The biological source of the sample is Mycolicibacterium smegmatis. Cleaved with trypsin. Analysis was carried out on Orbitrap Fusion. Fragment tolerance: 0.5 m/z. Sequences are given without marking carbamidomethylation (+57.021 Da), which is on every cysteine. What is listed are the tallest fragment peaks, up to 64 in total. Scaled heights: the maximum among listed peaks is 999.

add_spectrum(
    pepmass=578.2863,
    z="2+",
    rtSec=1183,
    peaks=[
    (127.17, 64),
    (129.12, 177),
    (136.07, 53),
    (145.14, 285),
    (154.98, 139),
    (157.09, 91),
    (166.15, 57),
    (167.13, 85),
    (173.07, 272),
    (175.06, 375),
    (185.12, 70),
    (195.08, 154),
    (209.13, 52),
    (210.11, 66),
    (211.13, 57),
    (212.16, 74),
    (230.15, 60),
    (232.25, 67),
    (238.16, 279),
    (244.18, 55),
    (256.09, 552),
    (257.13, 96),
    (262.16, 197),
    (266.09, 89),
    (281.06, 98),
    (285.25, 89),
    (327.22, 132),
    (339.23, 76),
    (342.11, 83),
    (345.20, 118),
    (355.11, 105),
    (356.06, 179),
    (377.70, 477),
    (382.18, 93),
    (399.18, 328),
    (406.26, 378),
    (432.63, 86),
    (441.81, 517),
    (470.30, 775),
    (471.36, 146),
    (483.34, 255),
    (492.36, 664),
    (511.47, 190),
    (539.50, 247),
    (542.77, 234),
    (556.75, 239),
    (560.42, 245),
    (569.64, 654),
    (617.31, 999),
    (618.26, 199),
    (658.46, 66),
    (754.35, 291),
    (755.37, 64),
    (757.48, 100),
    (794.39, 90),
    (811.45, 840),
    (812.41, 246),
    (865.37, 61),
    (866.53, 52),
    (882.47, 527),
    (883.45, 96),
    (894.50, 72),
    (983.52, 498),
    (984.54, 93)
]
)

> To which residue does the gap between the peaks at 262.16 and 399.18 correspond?
The difference is 137.02, which corresponds to histidine (H), residue mass 137.06.

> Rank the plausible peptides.
- ATTAGHFAHSR - 99%

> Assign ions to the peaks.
[(175.06, "y1"), (262.16, "y2"), (399.18, "y3"), (470.30, "y4"), (617.31, "y5"), (754.35, "y6"), (377.70, "y6^2"), (811.45, "y7"), (406.26, "y7^2"), (882.47, "y8"), (441.81, "y8^2"), (983.52, "y9"), (492.36, "y9^2"), (542.77, "y10^2"), (173.07, "b2"), (345.20, "b4"), (757.48, "b8"), (894.50, "b9"), (157.09, "y1-H2O"), (244.18, "y2-H2O"), (382.18, "y3-NH3"), (794.39, "y7-NH3"), (865.37, "y8-NH3"), (256.09, "b3-H2O"), (327.22, "b4-H2O"), (145.14, "a2"), (569.64, "precursor-H2O^2"), (471.36, "y4+i"), (618.26, "y5+i"), (755.37, "y6+i"), (812.41, "y7+i"), (883.45, "y8+i"), (984.54, "y9+i")]

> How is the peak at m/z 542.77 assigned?
m/z 542.77 is due to y10^2, that is, the last 10 residues (TTAGHFAHSR), charge 2+.

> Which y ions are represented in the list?
y1, y2, y3, y4, y5, y6, y7, y8, y9 and y10.

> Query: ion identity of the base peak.
Assignment for m/z 617.31: y5, i.e. the last 5 residues (FAHSR), charge 1+.